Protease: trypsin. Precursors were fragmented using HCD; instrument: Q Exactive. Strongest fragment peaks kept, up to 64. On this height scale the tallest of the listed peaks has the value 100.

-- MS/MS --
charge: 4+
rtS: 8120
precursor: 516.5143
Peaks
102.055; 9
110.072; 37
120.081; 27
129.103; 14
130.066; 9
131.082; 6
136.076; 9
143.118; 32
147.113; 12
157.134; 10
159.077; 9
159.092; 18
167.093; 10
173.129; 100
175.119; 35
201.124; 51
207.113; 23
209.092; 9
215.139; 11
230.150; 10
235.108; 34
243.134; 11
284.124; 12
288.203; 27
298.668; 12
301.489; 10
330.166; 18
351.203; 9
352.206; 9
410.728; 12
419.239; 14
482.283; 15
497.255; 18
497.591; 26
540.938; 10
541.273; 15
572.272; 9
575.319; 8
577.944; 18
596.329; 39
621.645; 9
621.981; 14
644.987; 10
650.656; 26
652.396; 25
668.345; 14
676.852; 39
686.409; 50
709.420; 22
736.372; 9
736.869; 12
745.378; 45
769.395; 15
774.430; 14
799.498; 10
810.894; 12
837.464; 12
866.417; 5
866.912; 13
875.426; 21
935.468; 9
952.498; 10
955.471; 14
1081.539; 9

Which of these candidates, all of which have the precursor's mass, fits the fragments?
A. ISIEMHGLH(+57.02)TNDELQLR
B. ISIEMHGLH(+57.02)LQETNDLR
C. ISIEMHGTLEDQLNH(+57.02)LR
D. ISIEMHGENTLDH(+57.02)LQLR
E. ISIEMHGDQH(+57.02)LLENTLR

ISIEMHGTLEDQLNH(+57.02)LR, choice C. The b and y ion matches total 11 for A, 11 for B, 20 for C, 11 for D and 11 for E.

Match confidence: 0.90
Interpreted peaks:
- Imm-E, 102.055
- Imm-H, 110.072
- internal-GT-CO, 131.082
- internal-GT, 159.077
- a2, 173.129
- y1, 175.119
- b2, 201.124
- internal-TL, 215.139
- internal-IE, 243.134
- y2, 288.203
- y4++, 298.668
- internal-SIE, 330.166
- y6-NH3++, 410.728
- y6++, 419.239
- y3, 482.283
- y12+++, 497.255
- y12+++ M+1, 497.591
- y13+++, 540.938
- y8++, 541.273
- y4, 596.329
- y15+++, 621.645
- y15+++ M+1, 621.981
- y16+++, 650.656
- y11-NH3++, 668.345
- y11++, 676.852
- y5, 709.420
- y12-H2O++, 736.372
- y12-NH3++, 736.869
- y12++, 745.378
- y13++, 810.894
- y6, 837.464
- y14-H2O++, 866.417
- y14-NH3++, 866.912
- y14++, 875.426
- y7-NH3, 935.468
- y7, 952.498
- y8, 1081.539